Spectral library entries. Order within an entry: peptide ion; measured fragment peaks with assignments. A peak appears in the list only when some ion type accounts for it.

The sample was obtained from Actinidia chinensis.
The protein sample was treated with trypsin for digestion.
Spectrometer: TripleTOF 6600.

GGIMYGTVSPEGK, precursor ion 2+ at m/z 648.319
129.100 105 y(1)-18
228.133 367 b(3)
430.225 315 y(4)
499.249 133 y(5)-18
579.257 157 b(6)
639.318 315 precursor-18^2
717.378 157 y(7)
756.397 105 y(8)-18
774.400 999 y(8)
848.411 105 b(9)-18
919.439 157 y(9)-18
937.456 753 y(9)
1068.505 367 y(10)
1092.487 105 b(11)
1181.606 105 y(11)
Estimated probability: 0.99